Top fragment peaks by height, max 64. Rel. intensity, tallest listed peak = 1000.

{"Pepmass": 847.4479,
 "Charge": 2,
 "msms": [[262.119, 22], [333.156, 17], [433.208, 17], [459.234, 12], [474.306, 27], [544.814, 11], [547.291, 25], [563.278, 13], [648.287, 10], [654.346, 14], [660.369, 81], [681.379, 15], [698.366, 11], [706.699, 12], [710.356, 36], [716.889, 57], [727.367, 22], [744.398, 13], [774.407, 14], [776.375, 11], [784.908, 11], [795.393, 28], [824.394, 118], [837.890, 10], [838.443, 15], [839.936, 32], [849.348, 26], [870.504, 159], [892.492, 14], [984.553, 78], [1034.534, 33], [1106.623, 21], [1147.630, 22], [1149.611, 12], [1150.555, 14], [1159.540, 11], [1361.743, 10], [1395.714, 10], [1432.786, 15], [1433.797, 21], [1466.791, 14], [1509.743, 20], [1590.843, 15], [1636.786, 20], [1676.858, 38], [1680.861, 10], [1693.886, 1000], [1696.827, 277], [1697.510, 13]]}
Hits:
1. FNAK(+86.04)YNPIGESVLR, highly likely
Theoretical neutral mass: 1692.8835 Da | Precursor mass error: -1.3 ppm | Explained intensity: 70% | Bond coverage: 7 of 13 | Measured neutral mass: 1692.881 Da
Peak labels:
* 474.306 = y4
* 660.369 = y6 +GE
* 870.504 = y8 +PI
* 984.553 = y9 +N
* 1147.630 = y10 +Y
* 1361.743 = y11 +K(+86.04)
* 681.379 = y11^2
* 1432.786 = y12 +A
* 716.889 = y12^2
* 262.119 = b2 +FN
* 333.156 = b3 +A
* 547.291 = b4 +K(+86.04)
* 710.356 = b5 +Y
* 824.394 = b6 +N
* 1034.534 = b8 +PI
* 838.443 = p-18^2
* 1693.886 = p
* 1433.797 = y12 isotope

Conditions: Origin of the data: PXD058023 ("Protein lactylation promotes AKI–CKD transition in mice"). organism=Mus musculus. Recorded for this sample: material: kidney. Digestion was done with trypsin. Mass spectrometer used: timsTOF Pro. Processing: isotope clusters collapsed and converted to charge 1; other peaks left as measured.